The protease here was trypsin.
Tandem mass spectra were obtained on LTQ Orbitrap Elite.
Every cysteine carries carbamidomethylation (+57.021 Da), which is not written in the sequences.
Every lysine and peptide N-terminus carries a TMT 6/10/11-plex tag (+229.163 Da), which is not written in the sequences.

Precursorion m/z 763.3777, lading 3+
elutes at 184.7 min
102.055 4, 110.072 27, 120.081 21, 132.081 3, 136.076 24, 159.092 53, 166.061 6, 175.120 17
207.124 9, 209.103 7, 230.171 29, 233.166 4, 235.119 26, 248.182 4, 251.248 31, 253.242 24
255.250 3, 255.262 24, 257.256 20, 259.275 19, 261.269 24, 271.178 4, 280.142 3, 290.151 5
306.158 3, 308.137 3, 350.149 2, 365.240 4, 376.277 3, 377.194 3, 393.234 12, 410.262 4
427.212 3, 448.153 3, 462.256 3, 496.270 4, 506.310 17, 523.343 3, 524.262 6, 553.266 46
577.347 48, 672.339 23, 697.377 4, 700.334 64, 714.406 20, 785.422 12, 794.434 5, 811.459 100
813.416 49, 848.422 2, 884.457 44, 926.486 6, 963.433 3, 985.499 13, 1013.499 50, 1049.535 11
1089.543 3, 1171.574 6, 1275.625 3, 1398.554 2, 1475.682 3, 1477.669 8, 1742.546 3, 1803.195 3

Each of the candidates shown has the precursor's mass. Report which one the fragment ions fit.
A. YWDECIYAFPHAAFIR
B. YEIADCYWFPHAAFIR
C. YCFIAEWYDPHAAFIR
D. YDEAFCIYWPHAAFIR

The answer is YCFIAEWYDPHAAFIR, option C.

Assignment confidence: 99%
Explained peaks: [(811.459, "y7+"), (700.334, "b3+"), (159.092, "imm W"), (1013.499, "b6+"), (813.416, "b4+"), (577.347, "y5+"), (553.266, "b2+"), (884.457, "b5+"), (230.171, "tag ion"), (110.072, "imm H"), (235.119, "int PH"), (136.076, "imm Y"), (672.339, "a3+"), (120.081, "imm F"), (714.406, "y6+"), (506.310, "y4+"), (175.120, "y1+"), (985.499, "a6+"), (393.234, "b1+"), (785.422, "a4+"), (207.124, "int PH-CO"), (1477.669, "b9+"), (209.103, "int HA"), (926.486, "y8+"), (524.262, "int PHAAF"), (290.151, "int AAF"), (794.434, "y7-NH3+"), (102.055, "imm E"), (365.240, "a1+"), (271.178, "y2-NH3+"), (697.377, "y6-NH3+"), (377.194, "int PHAA"), (1275.625, "y10+"), (306.158, "int PHA"), (1089.543, "y9+"), (280.142, "int HAA"), (427.212, "int HAAF"), (350.149, "int WY")]